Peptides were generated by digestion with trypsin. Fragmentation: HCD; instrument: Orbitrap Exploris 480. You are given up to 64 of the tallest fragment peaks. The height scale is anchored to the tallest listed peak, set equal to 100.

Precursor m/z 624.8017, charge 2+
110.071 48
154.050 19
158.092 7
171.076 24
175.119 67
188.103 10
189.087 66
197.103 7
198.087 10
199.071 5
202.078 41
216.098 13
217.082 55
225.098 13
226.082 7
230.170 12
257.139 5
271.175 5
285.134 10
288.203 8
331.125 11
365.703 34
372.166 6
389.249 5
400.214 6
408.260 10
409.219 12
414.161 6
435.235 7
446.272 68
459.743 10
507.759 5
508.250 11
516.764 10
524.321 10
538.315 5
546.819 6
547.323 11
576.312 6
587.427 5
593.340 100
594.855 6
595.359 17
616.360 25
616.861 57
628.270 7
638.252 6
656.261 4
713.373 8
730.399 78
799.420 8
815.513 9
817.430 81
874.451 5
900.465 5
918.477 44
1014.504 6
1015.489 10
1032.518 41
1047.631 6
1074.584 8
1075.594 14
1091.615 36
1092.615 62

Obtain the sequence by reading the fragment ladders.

Precursor neutral mass is 1247.589 Da (m/z 624.8017, charge state 2+).

Here is the y series, read from the C-terminus and starting from water plus a proton (19.018):
y1 175.119: +156.101 = R
y2 288.203: +113.084 = L/I
y3 389.249: +101.046 = T
y4 446.272: +57.023 = G
y5 593.340: +147.068 = F
y6 730.399: +137.059 = H
y7 817.430: +87.031 = S
y8 918.477: +101.047 = T
y9 1032.518: +114.041 = N
Delta mass, final y ion to intact peptide (MH+): 216.08 = possibly D + T, or E + S (order not shown)

The b-ion series, read from the N-terminus, with a start of 1.007 (one proton):
b2 217.082: +216.075 = possibly D + T, or E + S (order not shown)
b3 331.125: +114.043 = N
b(n) 656.261: +325.136 = unidentified residues

Sequence with mass gaps: <216.075>NTSHFGTLR. Each L may be isoleucine.

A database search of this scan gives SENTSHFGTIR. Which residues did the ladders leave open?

The gap of 216.075 is SE, calculated 216.075.
The peptide's calculated mass is 1247.589 Da.

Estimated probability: 99%
Fragment assignments: {"175.12": "y1+", "288.20": "y2+", "389.25": "y3+", "446.27": "y4+", "593.34": "y5+", "730.40": "y6+", "365.70": "y6++", "817.43": "y7+", "409.22": "y7++", "918.48": "y8+", "459.74": "y8++", "1032.52": "y9+", "516.76": "y9++", "217.08": "b2+", "331.13": "b3+", "656.26": "b6+", "158.09": "y1-NH3+", "271.18": "y2-NH3+", "576.31": "y5-NH3+", "713.37": "y6-NH3+", "799.42": "y7-H2O+", "400.21": "y7-H2O++", "900.47": "y8-H2O+", "1014.50": "y9-H2O+", "1015.49": "y9-NH3+", "507.76": "y9-H2O++", "508.25": "y9-NH3++", "199.07": "b2-H2O+", "414.16": "b4-H2O+", "638.25": "b6-H2O+", "189.09": "a2+", "628.27": "a6+", "188.10": "int. NT-CO", "197.10": "int. SH-CO", "198.09": "int. NT-H2O", "216.10": "int. NT", "225.10": "int. SH", "257.14": "int. HF-CO", "285.13": "int. HF", "372.17": "int. SHF", "110.07": "H immonium"}